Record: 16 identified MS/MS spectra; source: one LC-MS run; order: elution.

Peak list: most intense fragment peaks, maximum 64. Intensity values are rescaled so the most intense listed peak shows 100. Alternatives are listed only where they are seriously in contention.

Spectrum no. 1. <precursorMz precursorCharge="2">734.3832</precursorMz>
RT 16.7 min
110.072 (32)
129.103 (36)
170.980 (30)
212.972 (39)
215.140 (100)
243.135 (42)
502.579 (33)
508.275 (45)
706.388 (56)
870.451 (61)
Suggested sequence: EILQNPQHPYTK - 0.90
Modified residues: none
Fragment matches: 110.07 -> imm. H; 129.10 -> y1-H2O+; 215.14 -> a2+; 243.14 -> b2+; 508.28 -> y4+; 870.45 -> y7+

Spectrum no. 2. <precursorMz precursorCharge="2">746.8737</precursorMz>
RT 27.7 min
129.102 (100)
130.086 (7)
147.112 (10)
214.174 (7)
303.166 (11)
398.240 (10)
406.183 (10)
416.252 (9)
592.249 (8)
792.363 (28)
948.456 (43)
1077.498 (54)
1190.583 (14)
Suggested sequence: SSKIEGVSIADAC[Carbamidomethyl]R - 0.90
Modified residues: carbamidomethylation on C13
Fragment matches: 303.17 -> b3+; 398.24 -> b4-H2O+; 406.18 -> y3+; 416.25 -> b4+; 592.25 -> y5+; 792.36 -> y7+; 948.46 -> y9+; 1077.50 -> y10+; 1190.58 -> y11+

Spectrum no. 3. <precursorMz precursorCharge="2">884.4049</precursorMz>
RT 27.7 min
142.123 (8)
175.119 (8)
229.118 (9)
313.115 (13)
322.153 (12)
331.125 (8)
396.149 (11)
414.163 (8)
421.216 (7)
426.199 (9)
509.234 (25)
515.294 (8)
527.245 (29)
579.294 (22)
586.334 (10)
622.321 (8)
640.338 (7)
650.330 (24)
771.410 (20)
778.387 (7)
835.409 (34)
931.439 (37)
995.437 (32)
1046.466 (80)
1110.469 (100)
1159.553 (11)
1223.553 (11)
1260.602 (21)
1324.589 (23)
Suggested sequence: LDGGTTIDC[Carbamidomethyl]GQAGTVM[Oxidation]R - 0.99
Modified residues: carbamidomethylation on C9 and oxidation on M16
Fragment matches: 175.12 -> y1+; 229.12 -> b2+; 322.15 -> y2+; 331.13 -> internal-DGGT; 421.22 -> y3+; 426.20 -> b5-H2O+; 515.29 -> y5-CH4SO+; 527.25 -> b6-H2O+; 579.29 -> y5+; 586.33 -> y6-CH4SO+; 640.34 -> b7-H2O+; 650.33 -> y6+; 771.41 -> y8-CH4SO+; 778.39 -> y7+; 835.41 -> y8+; 931.44 -> y9-CH4SO+; 995.44 -> y9+; 1046.47 -> y10-CH4SO+; 1110.47 -> y10+; 1159.55 -> y11-CH4SO+; 1223.55 -> y11+; 1260.60 -> y12-CH4SO+; 1324.59 -> y12+

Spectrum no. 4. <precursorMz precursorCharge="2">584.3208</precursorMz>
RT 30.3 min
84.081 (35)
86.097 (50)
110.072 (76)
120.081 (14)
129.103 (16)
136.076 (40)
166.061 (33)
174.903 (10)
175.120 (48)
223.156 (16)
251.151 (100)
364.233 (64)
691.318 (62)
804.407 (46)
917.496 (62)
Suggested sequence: LHLLPTC[Carbamidomethyl]GTR - 0.90
Modified residues: carbamidomethylation on C7
Fragment matches: 86.10 -> imm. L/I; 110.07 -> imm. H; 175.12 -> y1+; 223.16 -> a2+; 251.15 -> b2+; 364.23 -> b3+; 691.32 -> y6+; 804.41 -> y7+; 917.50 -> y8+

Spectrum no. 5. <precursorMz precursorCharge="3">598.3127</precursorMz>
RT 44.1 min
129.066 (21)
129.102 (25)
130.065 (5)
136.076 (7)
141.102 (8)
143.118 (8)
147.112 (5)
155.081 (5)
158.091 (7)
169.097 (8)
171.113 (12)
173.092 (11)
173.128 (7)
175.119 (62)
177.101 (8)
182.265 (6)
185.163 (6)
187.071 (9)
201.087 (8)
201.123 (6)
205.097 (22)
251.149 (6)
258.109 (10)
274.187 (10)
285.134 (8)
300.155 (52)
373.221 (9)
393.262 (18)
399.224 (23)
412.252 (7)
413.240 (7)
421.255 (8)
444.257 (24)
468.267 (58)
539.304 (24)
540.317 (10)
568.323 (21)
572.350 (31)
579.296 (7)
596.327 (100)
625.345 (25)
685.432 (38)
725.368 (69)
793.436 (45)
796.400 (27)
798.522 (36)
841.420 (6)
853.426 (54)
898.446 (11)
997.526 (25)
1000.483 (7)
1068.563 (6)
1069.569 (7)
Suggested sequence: VALHFGPAFGAEGAGHVR - 0.99
Modified residues: none
Fragment matches: 129.07 -> internal-GA; 141.10 -> internal-PA-CO; 143.12 -> a2+; 155.08 -> internal-GP; 158.09 -> y1-NH3+; 169.10 -> internal-PA; 171.11 -> b2+; 173.09 -> internal-AE-CO; 175.12 -> y1+; 177.10 -> internal-FG-CO; 187.07 -> internal-EG; 201.09 -> internal-AE; 205.10 -> internal-FG; 251.15 -> internal-LH; 258.11 -> internal-GAE; 274.19 -> y2+; 285.13 -> internal-HF; 393.26 -> a4+; 421.26 -> b4+; 468.27 -> y4+; 539.30 -> y5+; 568.32 -> b5+; 579.30 -> y6-NH3+; 596.33 -> y6+; 625.35 -> b6+; 725.37 -> y7+; 793.44 -> b8+; 796.40 -> y8+; 853.43 -> y9+; 997.53 -> b10+; 1068.56 -> b11+; 1069.57 -> b11+ 13C

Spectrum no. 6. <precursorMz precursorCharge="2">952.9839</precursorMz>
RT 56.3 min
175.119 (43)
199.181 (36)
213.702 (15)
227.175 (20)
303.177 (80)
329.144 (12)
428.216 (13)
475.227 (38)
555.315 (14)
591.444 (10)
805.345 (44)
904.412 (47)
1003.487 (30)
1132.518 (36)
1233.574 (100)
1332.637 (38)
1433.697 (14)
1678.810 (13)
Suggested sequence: LLSGTTVTEVVNTDGDQR - 0.99
Modified residues: none
Fragment matches: 175.12 -> y1+; 199.18 -> a2+; 227.18 -> b2+; 303.18 -> y2+; 475.23 -> y4+; 555.32 -> b6-H2O+; 805.35 -> y7+; 904.41 -> y8+; 1003.49 -> y9+; 1132.52 -> y10+; 1233.57 -> y11+; 1332.64 -> y12+; 1433.70 -> y13+; 1678.81 -> y16+

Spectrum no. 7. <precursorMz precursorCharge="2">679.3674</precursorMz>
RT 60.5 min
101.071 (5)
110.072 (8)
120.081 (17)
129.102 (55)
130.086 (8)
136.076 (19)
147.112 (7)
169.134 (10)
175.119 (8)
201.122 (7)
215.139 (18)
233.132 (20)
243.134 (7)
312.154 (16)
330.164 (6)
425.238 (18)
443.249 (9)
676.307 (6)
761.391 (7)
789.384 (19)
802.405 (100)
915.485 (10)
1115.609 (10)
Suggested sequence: EISLLPTGAETAR - 0.90
Modified residues: none
Fragment matches: 175.12 -> y1+; 201.12 -> internal-IS; 215.14 -> a2+; 243.13 -> b2+; 312.15 -> b3-H2O+; 330.16 -> b3+; 425.24 -> b4-H2O+; 443.25 -> b4+; 802.41 -> y8+; 915.49 -> y9+; 1115.61 -> y11+

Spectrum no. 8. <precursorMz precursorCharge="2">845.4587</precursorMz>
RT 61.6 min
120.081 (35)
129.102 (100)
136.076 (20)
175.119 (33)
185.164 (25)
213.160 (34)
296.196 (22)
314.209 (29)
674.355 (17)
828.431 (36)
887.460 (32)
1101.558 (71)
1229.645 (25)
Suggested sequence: VLTFKDVNVEELQR - 0.99
Modified residues: none
Fragment matches: 120.08 -> imm. F; 175.12 -> y1+; 185.16 -> a2+; 213.16 -> b2+; 296.20 -> b3-H2O+; 314.21 -> b3+; 674.36 -> y5+; 887.46 -> y7+; 1101.56 -> y9+; 1229.65 -> y10+

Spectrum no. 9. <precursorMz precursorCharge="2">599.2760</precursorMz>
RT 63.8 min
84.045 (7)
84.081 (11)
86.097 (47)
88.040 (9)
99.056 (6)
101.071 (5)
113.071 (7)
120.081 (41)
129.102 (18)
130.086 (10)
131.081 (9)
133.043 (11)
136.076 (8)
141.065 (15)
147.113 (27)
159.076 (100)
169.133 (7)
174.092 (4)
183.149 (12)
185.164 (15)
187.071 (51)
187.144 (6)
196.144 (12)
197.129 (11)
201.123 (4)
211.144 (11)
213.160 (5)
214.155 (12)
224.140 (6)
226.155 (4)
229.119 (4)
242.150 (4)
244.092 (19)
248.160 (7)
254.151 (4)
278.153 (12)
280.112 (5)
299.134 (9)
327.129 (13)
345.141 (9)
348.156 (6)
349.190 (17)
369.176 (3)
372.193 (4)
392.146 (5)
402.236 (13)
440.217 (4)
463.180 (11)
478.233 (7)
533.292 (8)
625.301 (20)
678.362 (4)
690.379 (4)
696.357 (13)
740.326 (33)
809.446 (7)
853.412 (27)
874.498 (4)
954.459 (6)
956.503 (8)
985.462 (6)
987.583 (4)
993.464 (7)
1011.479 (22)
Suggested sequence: DAGTLDFEAMK - 0.99
Modified residues: none
Fragment matches: 84.05 -> imm. E-H2O; 84.08 -> imm. K-NH3; 86.10 -> imm. L/I; 88.04 -> a1+; 120.08 -> imm. F; 129.10 -> y1-H2O+; 130.09 -> y1-NH3+; 147.11 -> y1+; 159.08 -> a2+; 187.07 -> b2+; 201.12 -> internal-LD-CO; 229.12 -> internal-LD; 244.09 -> b3+; 278.15 -> y2+; 327.13 -> b4-H2O+; 345.14 -> b4+; 348.16 -> internal-FEA; 349.19 -> y3+; 392.15 -> internal-DFE; 440.22 -> b5-H2O+; 463.18 -> internal-DFEA; 478.23 -> y4+; 625.30 -> y5+; 740.33 -> y6+; 853.41 -> y7+; 954.46 -> y8+; 993.46 -> y9-H2O+; 1011.48 -> y9+

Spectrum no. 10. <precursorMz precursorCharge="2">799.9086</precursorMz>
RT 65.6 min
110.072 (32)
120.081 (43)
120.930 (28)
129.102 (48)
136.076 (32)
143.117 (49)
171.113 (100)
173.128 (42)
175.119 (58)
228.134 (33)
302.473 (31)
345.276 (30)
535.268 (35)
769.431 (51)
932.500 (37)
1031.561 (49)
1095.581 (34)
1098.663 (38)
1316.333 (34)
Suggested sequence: VAGEFYVNAINVM[Oxidation]R - 0.90
Modified residues: oxidation on M13
Fragment matches: 120.08 -> imm. F; 136.08 -> imm. Y; 143.12 -> a2+; 171.11 -> b2+; 175.12 -> y1+; 228.13 -> b3+; 535.27 -> y4+; 769.43 -> y7-CH4SO+; 932.50 -> y8+; 1031.56 -> y9-CH4SO+

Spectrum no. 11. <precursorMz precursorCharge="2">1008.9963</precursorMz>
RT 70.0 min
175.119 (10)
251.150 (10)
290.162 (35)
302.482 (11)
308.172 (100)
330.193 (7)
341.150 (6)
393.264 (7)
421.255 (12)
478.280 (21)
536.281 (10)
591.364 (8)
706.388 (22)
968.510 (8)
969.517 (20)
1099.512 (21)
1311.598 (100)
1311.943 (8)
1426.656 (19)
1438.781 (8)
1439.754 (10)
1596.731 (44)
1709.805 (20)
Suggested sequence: GLHLGIDPDNTGAAAFYER - 0.90
Modified residues: none
Fragment matches: 175.12 -> y1+; 251.15 -> internal-LH; 290.16 -> b3-H2O+; 308.17 -> b3+; 393.26 -> a4+; 421.26 -> b4+; 478.28 -> b5+; 591.36 -> b6+; 706.39 -> b7+; 1099.51 -> y10+; 1311.60 -> y12+; 1596.73 -> y15+; 1709.81 -> y16+

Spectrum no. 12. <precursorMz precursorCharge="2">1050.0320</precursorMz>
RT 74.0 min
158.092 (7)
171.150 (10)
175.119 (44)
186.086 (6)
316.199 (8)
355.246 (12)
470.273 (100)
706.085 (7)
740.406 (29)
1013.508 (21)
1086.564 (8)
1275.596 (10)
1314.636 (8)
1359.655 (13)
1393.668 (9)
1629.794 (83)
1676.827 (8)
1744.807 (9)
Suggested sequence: VVRDPAFTAESGEFGIFTR - 0.90
Modified residues: none
Fragment matches: 158.09 -> y1-NH3+; 171.15 -> a2+; 175.12 -> y1+; 355.25 -> b3+; 470.27 -> b4+; 740.41 -> y6+; 1013.51 -> y9+; 1086.56 -> b10+; 1314.64 -> y12+; 1359.66 -> b13+; 1629.79 -> y15+; 1676.83 -> b16+; 1744.81 -> y16+

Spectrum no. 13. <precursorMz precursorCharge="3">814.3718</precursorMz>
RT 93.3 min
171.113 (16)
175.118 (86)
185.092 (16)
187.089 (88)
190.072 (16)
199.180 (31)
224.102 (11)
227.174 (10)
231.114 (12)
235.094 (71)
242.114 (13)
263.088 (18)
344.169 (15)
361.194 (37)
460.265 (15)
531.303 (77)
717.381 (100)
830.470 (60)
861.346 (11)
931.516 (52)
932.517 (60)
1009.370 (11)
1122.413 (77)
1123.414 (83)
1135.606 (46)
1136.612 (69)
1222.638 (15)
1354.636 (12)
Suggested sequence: MMSEERDENPSGFTLWAVWR - 0.99
Modified residues: none
Fragment matches: 171.11 -> internal-AV; 175.12 -> y1+; 185.09 -> internal-PS; 224.10 -> internal-PSG-H2O; 235.09 -> a2+; 242.11 -> internal-PSG; 263.09 -> b2+; 344.17 -> y2-NH3+; 361.19 -> y2+; 460.27 -> y3+; 531.30 -> y4+; 717.38 -> y5+; 830.47 -> y6+; 931.52 -> y7+; 932.52 -> y7+ 13C; 1122.41 -> b9+; 1123.41 -> b9+ 13C; 1135.61 -> y9+; 1222.64 -> y10+

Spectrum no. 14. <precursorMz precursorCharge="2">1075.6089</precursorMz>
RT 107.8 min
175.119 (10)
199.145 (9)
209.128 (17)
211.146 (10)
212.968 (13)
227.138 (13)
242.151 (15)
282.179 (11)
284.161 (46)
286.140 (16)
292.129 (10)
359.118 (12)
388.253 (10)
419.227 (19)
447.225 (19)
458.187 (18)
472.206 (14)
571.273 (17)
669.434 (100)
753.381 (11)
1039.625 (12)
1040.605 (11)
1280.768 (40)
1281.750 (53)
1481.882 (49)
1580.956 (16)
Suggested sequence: IGDADVVTVGALEQIPLALQK - 0.90
Modified residues: none
Fragment matches: 242.15 -> internal-GAL; 286.14 -> b3+; 388.25 -> y3+; 472.21 -> b5+; 571.27 -> b6+; 669.43 -> y6+; 753.38 -> b8-H2O+; 1039.63 -> y9+; 1280.77 -> y12+

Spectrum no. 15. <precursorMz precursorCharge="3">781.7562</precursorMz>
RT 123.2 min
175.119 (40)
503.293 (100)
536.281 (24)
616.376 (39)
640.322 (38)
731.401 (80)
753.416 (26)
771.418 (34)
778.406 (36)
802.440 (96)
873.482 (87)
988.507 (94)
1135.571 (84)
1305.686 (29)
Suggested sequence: LADGSLTLPVAGIFDAADISAAVR - 0.90
Modified residues: none
Fragment matches: 175.12 -> y1+; 503.29 -> y5+; 616.38 -> y6+; 640.32 -> b7-H2O+; 731.40 -> y7+; 753.42 -> b8-H2O+; 771.42 -> b8+; 778.41 -> y16-NH3++; 802.44 -> y8+; 873.48 -> y9+; 988.51 -> y10+; 1135.57 -> y11+; 1305.69 -> y13+

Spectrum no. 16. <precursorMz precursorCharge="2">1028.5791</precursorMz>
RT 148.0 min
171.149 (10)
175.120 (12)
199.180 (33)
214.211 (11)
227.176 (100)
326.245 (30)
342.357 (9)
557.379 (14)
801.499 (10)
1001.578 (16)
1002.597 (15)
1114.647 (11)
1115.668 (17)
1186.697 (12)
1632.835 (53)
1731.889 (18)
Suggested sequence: ILVVDDDTALAEMIGIVLR - 0.90
Modified residues: none
Fragment matches: 175.12 -> y1+; 199.18 -> a2+; 227.18 -> b2+; 326.25 -> b3+; 557.38 -> y5+; 801.50 -> y7+; 1001.58 -> y9+; 1114.65 -> y10+

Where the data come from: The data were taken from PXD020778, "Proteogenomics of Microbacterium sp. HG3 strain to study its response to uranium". The specimen is from Microbacterium sp. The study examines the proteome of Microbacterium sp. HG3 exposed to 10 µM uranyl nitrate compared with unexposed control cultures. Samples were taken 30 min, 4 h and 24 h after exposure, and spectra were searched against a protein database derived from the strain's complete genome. Conditions of this sample: strain: HG3. The sample was digested using trypsin. The data come from Q Exactive HF.